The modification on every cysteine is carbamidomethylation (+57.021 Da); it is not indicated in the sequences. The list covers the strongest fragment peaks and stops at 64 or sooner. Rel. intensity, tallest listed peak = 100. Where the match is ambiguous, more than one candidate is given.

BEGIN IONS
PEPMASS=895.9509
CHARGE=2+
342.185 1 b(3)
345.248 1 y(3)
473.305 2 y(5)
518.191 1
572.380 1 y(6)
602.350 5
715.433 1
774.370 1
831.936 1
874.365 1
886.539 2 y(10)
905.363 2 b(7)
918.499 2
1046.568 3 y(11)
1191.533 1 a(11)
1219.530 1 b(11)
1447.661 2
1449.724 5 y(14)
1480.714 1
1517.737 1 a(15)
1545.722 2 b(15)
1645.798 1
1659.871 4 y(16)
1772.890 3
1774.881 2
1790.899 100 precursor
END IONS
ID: MPLCDKCGSGIVGAVVK
Reliability: 99%
Formula: C75H131N21O23S3 | Intensity explained: 85% | Cleavages seen: 8 of 16 | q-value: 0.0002 | Residues the ladder does not order: P2-L3, C4-K6, G8-I11, G13-A14, V16-K17

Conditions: Source organism: Homo sapiens. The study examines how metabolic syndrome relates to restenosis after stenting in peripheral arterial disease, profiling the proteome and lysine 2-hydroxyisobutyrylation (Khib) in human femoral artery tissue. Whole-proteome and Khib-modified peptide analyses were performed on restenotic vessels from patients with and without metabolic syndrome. Proteins were subjected to digestion with trypsin. For these measurements the instrument was timsTOF Pro. These are deconvoluted peaks, so an ion of higher charge, the precursor included, can appear at its 1+ m/z.